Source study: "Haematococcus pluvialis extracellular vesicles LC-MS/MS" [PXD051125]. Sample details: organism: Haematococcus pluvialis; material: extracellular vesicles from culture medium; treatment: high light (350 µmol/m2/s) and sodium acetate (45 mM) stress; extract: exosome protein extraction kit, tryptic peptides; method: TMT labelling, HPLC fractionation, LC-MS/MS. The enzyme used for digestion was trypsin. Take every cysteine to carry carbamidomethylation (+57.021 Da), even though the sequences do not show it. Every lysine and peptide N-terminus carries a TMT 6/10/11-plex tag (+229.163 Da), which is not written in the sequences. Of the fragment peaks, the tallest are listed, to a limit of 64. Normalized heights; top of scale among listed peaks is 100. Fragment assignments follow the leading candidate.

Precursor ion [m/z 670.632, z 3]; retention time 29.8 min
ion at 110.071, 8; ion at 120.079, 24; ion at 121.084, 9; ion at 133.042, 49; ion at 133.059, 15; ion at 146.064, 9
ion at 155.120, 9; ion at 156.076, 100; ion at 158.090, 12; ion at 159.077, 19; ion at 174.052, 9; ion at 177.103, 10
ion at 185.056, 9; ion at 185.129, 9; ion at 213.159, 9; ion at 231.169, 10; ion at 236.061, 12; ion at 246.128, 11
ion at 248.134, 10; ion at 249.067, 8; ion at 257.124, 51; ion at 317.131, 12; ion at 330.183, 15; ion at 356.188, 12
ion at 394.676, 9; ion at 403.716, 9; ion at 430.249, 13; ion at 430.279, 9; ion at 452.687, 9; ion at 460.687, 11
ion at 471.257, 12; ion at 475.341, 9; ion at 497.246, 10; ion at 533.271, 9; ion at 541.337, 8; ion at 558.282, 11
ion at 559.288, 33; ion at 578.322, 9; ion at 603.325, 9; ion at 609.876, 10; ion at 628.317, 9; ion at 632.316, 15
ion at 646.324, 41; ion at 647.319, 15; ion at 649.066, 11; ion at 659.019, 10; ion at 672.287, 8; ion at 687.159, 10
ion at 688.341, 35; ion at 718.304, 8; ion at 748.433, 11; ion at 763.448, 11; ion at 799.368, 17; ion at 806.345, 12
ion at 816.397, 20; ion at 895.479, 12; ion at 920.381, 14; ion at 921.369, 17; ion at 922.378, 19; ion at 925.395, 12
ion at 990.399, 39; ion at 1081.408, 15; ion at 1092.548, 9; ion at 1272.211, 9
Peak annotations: [(156.08, "y1"), (257.12, "y2"), (356.19, "y3"), (688.34, "y6"), (816.40, "y7"), (430.25, "b2"), (559.29, "b3"), (646.32, "b4"), (806.35, "b5"), (921.37, "b6"), (1081.41, "b7"), (799.37, "y7-NH3"), (628.32, "b4-H2O"), (110.07, "H immonium"), (120.08, "F immonium"), (133.04, "C(cam) immonium"), (922.38, "b6 iso1")]
ID: EAESCDCLQGFQVTH
Probability correct: 99%
Runners-up: none in contention
Share of listed intensity explained: 47%; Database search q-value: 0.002; Precursor neutral mass: 2008.874 Da; Specificity: one end was not made by the enzyme; Order not shown by the fragments: E1-A2, G10-Q12